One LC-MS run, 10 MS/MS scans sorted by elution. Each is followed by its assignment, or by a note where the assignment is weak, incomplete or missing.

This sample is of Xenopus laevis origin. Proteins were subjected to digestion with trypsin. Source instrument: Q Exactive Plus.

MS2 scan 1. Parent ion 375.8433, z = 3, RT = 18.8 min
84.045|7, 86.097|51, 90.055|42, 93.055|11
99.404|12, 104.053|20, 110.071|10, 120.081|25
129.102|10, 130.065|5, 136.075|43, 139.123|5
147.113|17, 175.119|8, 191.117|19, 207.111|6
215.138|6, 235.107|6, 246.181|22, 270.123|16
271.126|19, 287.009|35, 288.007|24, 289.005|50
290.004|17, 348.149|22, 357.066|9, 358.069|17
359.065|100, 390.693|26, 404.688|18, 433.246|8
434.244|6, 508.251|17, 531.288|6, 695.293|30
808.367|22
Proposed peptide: YAAHHDLPMA (0.90)
Theoretical neutral mass: 1124.5073 Da | Mass error: +0.7 ppm | Bond coverage: 4 of 9 | Precursor neutral mass: 1124.508 Da
Peaks accounted for:
| m/z | ion |
|---|---|
| 86.097 | imm(L/I) |
| 90.055 | y1 |
| 104.053 | imm(M) |
| 110.071 | imm(H) |
| 136.075 | imm(Y) |
| 207.111 | a2 |
| 235.107 | b2 |
| 348.149 | b6++ |
| 404.688 | b7++ |
| 695.293 | b6 |
| 808.367 | b7 |

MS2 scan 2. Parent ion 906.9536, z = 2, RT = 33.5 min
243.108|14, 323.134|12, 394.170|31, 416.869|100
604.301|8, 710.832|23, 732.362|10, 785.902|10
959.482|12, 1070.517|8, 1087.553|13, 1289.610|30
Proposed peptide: QNPALCVQNIQNNASAK (0.90)
Theoretical neutral mass: 1811.8948 Da | Mass error: -1.2 ppm | Bond coverage: 6 of 16 | From protein: Serine/threonine protein phosphatase 2A regulatory subunit (ppp2r5b.L, Q6DFL3) | Location: 460-476 | Precursor neutral mass: 1811.893 Da
Peaks accounted for:
| m/z | ion |
|---|---|
| 243.108 | b2 |
| 323.134 | b3-NH3 |
| 394.170 | b4-NH3 |
| 604.301 | y6 |
| 732.362 | y7 |
| 785.902 | y15++ |
| 959.482 | y9 |
| 1070.517 | y10-NH3 |
| 1087.553 | y10 |
| 1289.610 | y12 |

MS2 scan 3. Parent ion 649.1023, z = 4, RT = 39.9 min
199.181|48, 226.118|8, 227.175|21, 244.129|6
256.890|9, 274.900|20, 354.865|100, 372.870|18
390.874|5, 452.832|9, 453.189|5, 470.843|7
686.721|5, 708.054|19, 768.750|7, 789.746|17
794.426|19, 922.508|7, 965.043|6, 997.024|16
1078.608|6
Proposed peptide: ILMDKPEM[+15.9949]TVVLEGVKPHQWVK (0.55); or other (0.45)
Precursor neutral mass: 2592.380 Da
Peaks accounted for:
| m/z | ion |
|---|---|
| 199.181 | a2 |
| 227.175 | b2 |
| 789.746 | y20+++ |
| 794.426 | y6 |
| 922.508 | y7 |
| 997.024 | y17++ |
| 1078.608 | y9 |

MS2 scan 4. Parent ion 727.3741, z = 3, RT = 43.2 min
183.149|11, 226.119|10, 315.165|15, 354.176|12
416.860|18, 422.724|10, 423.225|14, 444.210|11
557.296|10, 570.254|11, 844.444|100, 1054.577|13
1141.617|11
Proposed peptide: ISNLEPQQESPIPGETAELK (0.90)
Theoretical neutral mass: 2179.1008 Da | Mass error: -0.2 ppm | Bond coverage: 5 of 19 | Precursor neutral mass: 2179.100 Da
Peaks accounted for:
| m/z | ion |
|---|---|
| 226.119 | int(PQ) |
| 315.165 | b3 |
| 354.176 | int(PQQ) |
| 422.724 | y8++ |
| 444.210 | int(SNLE) |
| 557.296 | b5 |
| 570.254 | int(PQQES) |
| 844.444 | y8 |
| 1054.577 | y10 |
| 1141.617 | y11 |

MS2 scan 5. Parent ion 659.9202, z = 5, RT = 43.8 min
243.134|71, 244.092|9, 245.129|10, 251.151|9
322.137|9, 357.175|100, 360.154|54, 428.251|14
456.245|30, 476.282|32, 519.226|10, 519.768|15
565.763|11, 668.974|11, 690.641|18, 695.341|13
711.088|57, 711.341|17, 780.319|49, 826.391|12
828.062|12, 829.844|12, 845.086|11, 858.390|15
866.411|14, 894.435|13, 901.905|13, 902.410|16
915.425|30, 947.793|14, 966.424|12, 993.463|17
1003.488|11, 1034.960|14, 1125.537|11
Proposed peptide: IENVPFDVTVLHESPAM[+15.9949]AAQHGMVDDGSGKK (0.90)
Theoretical neutral mass: 3294.5649 Da | Mass error: -0.1 ppm | Bond coverage: 10 of 30 | Precursor neutral mass: 3294.565 Da
Peaks accounted for:
| m/z | ion |
|---|---|
| 243.134 | b2 |
| 244.092 | int(EN) |
| 245.129 | int(PF) |
| 251.151 | int(LH) |
| 357.175 | b3 |
| 360.154 | int(PFD) |
| 428.251 | a4 |
| 456.245 | b4 |
| 476.282 | y5 |
| 565.763 | y11++ |
| 826.391 | y17-CH4SO++ |
| 858.390 | y17++ |
| 901.905 | y18++ |
| 902.410 | y18++ 13C |
| 966.424 | y19++ |
| 993.463 | y10 |
| 1034.960 | y20++ |

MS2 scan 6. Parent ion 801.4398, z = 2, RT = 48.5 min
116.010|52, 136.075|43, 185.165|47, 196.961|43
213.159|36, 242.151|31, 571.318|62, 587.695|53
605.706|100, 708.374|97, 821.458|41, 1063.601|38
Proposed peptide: VLYYLEIHPGELR (0.90)
Theoretical neutral mass: 1600.8613 Da | Mass error: +2.3 ppm | Bond coverage: 4 of 12 | From protein: DNA damage-binding protein 1 (ddb1, Q6P6Z0) | Location: 515-527 | Precursor neutral mass: 1600.865 Da
Peaks accounted for:
| m/z | ion |
|---|---|
| 136.075 | imm(Y) |
| 185.165 | a2 |
| 213.159 | b2 |
| 571.318 | y5 |
| 708.374 | y6 |
| 821.458 | y7 |

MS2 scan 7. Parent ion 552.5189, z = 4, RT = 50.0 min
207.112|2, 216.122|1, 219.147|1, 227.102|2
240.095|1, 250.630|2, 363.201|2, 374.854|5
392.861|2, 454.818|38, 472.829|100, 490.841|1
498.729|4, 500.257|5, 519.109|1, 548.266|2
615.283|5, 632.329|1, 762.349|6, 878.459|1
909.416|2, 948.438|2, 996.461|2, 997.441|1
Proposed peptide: QQILHSEEFVSFFDHSTR (0.90)
Theoretical neutral mass: 2206.0443 Da | Mass error: +1.0 ppm | Bond coverage: 7 of 17 | Precursor neutral mass: 2206.046 Da
Peaks accounted for:
| m/z | ion |
|---|---|
| 240.095 | b2-NH3 |
| 250.630 | y4++ |
| 363.201 | y3 |
| 498.729 | y8++ |
| 500.257 | y4 |
| 548.266 | y9++ |
| 615.283 | y5 |
| 762.349 | y6 |
| 909.416 | y7 |
| 948.438 | b8-NH3 |
| 996.461 | y8 |

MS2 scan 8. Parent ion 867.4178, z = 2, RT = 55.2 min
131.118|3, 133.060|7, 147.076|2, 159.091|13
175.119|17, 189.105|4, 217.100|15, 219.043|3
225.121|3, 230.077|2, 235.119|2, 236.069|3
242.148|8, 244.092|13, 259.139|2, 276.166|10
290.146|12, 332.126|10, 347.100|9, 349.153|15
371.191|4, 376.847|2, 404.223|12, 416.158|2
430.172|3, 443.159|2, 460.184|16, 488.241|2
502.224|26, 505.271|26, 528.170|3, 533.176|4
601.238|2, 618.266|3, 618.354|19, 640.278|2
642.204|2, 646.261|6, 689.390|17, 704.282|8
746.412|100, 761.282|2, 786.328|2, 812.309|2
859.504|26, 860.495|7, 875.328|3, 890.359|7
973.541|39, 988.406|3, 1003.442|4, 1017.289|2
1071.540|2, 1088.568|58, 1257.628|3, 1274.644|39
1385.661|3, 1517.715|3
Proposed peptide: ICDQWDNLGALTQTR (0.99)
Theoretical neutral mass: 1732.8203 Da | Mass error: +0.4 ppm | Bond coverage: 13 of 14 | Precursor neutral mass: 1732.821 Da
Peaks accounted for:
| m/z | ion |
|---|---|
| 159.091 | imm(W) |
| 175.119 | y1 |
| 189.105 | a2 |
| 217.100 | b2 |
| 219.043 | int(CD) |
| 230.077 | int(DN) |
| 242.148 | int(LGA) |
| 244.092 | int(DQ) |
| 259.139 | y2-NH3 |
| 276.166 | y2 |
| 332.126 | b3 |
| 347.100 | int(CDQ) |
| 404.223 | y3 |
| 430.172 | int(DQW) |
| 443.159 | b4-NH3 |
| 460.184 | b4 |
| 488.241 | y4-NH3 |
| 505.271 | y4 |
| 533.176 | int(CDQW) |
| 618.266 | a5 |
| 618.354 | y5 |
| 646.261 | b5 |
| 689.390 | y6 |
| 746.412 | y7 |
| 761.282 | b6 |
| 859.504 | y8 |
| 875.328 | b7 |
| 973.541 | y9 |
| 988.406 | b8 |
| 1071.540 | y10-NH3 |
| 1088.568 | y10 |
| 1257.628 | y11-NH3 |
| 1274.644 | y11 |
| 1385.661 | y12-NH3 |
| 1517.715 | y13 |

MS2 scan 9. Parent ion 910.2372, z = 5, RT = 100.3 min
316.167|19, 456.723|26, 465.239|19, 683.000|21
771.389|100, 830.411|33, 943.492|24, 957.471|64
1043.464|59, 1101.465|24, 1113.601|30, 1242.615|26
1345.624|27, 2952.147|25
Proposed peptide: RAAPFNNWMEGAMEDLQDM[+15.9949]FIVHTIEEIEGLIAAHEQFK (0.30); or RAAPFNNWMEGAM[+15.9949]EDLQDMFIVHTIEEIEGLIAAHEQFK (0.25); or other (0.45)
Same sequence; the site is what is uncertain.
Precursor neutral mass: 4546.150 Da
Peaks accounted for, assuming the first:
| m/z | ion |
|---|---|
| 316.167 | int(APF) |
| 771.389 | b7 |
| 830.411 | y7 |
| 943.492 | y8 |
| 957.471 | b8 |
| 1113.601 | y10 |
| 1345.624 | b12 |

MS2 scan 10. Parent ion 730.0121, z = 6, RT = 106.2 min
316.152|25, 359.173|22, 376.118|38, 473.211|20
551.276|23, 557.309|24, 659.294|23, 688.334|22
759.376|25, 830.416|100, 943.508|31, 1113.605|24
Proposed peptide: AAPFNNWMEGAMEDLQDMFIVHTIEEIEGLIAAHEQFK (0.60); or other (0.40)
Precursor neutral mass: 4374.029 Da
Peaks accounted for:
| m/z | ion |
|---|---|
| 359.173 | int(PFN) |
| 376.118 | int(MED) |
| 473.211 | int(PFNN) |
| 551.276 | y4 |
| 557.309 | y10++ |
| 659.294 | int(PFNNW) |
| 688.334 | y5 |
| 759.376 | y6 |
| 830.416 | y7 |
| 943.508 | y8 |
| 1113.605 | y10 |